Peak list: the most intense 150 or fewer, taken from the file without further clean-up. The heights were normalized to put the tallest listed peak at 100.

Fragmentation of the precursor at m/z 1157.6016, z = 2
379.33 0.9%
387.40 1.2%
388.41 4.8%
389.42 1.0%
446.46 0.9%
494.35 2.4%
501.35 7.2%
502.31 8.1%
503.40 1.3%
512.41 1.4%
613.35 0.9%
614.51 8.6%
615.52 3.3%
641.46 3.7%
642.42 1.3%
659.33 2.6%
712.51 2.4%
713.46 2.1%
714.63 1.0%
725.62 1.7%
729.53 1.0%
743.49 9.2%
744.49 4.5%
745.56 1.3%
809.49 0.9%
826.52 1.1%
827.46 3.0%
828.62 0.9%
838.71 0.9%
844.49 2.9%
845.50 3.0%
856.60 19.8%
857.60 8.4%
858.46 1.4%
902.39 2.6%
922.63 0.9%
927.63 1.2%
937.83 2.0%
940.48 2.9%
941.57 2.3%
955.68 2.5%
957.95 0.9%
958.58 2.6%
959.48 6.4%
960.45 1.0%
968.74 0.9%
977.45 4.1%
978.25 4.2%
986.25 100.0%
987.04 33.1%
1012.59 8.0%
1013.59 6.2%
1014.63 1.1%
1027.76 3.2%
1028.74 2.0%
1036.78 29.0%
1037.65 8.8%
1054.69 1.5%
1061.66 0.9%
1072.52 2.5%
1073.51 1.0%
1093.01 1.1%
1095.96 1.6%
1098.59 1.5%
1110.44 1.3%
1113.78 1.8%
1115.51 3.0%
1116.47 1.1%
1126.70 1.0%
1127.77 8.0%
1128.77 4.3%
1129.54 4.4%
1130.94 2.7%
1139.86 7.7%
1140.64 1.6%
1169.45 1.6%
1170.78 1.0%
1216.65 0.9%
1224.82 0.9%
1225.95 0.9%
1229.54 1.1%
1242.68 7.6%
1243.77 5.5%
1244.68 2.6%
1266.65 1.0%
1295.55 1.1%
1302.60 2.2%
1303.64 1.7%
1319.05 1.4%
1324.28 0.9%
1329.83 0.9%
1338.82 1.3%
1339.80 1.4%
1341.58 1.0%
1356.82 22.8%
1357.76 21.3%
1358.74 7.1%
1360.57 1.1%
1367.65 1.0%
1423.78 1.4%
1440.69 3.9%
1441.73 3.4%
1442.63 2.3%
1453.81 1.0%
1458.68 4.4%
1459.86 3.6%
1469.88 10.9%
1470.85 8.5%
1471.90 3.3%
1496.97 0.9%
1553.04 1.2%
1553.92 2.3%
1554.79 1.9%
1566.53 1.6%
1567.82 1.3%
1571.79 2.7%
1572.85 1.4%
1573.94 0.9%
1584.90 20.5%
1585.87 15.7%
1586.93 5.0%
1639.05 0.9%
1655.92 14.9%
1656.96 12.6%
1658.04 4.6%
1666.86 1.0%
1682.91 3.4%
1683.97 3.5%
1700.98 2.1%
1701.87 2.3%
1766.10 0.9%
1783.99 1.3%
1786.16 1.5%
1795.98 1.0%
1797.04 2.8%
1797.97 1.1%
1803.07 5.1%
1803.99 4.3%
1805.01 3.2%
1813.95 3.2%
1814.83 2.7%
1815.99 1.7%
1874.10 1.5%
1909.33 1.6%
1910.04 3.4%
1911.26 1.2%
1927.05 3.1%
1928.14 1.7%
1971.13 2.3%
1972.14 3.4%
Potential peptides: {"ELTPAFADINDDGVLELLVGGR": 0.99}
Modifications: none | Elemental formula: C102H164N26O35 | Monoisotopic mass: 2313.1852 Da | Error: +1.5 ppm | Matched intensity: 68% | Cleavages seen: 16 of 21 | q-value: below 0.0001 | Order not shown by the fragments: E1-L2, P4-A5, V19-R22
Fragment ions:
- y(4), 388.41
- y(4) 13C, 389.42
- b(5)-H2O, 494.35
- y(5), 501.35
- y(6), 614.51
- y(6) 13C, 615.52
- b(6)-H2O, 641.46
- b(6)-H2O 13C, 642.42
- b(6), 659.33
- b(7)-H2O, 712.51
- y(7), 743.49
- y(7) 13C, 744.49
- b(8)-H2O, 827.46
- b(8)-H2O 13C, 828.62
- b(8), 845.50
- y(8), 856.60
- y(8) 13C, 857.60
- b(9)-H2O, 940.48
- y(9), 955.68
- b(9), 958.58
- y(19)^2, 986.25
- y(10), 1012.59
- y(10) 13C, 1013.59
- y(20)^2, 1036.78
- b(10), 1072.52
- b(10) 13C, 1073.51
- y(11), 1127.77
- y(11) 13C, 1128.77
- y(12), 1242.68
- y(12) 13C, 1243.77
- b(12), 1302.60
- b(12) 13C, 1303.64
- y(13), 1356.82
- y(13) 13C, 1357.76
- b(14)-H2O, 1440.69
- b(14), 1458.68
- b(14) 13C, 1459.86
- y(14), 1469.88
- y(14) 13C, 1470.85
- b(15)-H2O, 1553.92
- b(15), 1571.79
- b(15) 13C, 1572.85
- y(15), 1584.90
- y(15) 13C, 1585.87
- y(16), 1655.92
- y(16) 13C, 1656.96
- b(16)-H2O, 1682.91
- b(16), 1700.98
- b(16) 13C, 1701.87
- b(17)-NH3, 1797.04
- b(17)-NH3 13C, 1797.97
- y(17), 1803.07
- y(17) 13C, 1803.99
- b(17), 1813.95
- b(17) 13C, 1814.83
- b(18)-NH3, 1910.04
- b(18), 1927.05
- b(18) 13C, 1928.14
- y(19), 1971.13
- y(19) 13C, 1972.14

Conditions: The study covers Bathymodiolus thermophilus and Bathymodiolus azoricus. Recorded for this sample: material: gill tissue. The protease here was trypsin. Expect fragment mass errors of up to 0.5 m/z.